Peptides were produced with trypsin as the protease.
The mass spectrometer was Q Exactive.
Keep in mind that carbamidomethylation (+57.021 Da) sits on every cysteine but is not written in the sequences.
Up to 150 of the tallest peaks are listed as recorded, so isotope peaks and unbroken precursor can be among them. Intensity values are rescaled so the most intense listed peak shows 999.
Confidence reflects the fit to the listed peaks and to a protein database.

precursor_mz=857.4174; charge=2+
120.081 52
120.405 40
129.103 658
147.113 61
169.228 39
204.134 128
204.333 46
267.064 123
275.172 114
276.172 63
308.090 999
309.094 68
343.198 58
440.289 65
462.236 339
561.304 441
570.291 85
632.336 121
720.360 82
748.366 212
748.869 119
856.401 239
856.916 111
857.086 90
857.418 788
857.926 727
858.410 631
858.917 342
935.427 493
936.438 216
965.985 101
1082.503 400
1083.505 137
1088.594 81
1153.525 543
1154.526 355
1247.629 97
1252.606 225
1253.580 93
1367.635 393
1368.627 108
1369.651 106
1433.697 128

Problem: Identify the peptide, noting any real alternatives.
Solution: {"AFKDVAFGCNETVAGK": "99%"}

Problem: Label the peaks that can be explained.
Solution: 120.08: immonium F, 129.10: y1-H2O, 147.11: y1, 204.13: y2, 275.17: y3, 276.17: internal FK, 343.20: internal KDV, 462.24: b4, 561.30: b5, 632.34: b6, 748.37: y14²⁺, 748.87: y14²⁺ 13C, 857.42: precursor²⁺, 857.93: precursor²⁺ 13C, 935.43: y9, 936.44: y9 13C, 1082.50: y10, 1083.51: y10 13C, 1153.53: y11, 1154.53: y11 13C, 1252.61: y12, 1367.64: y13, 1368.63: y13 13C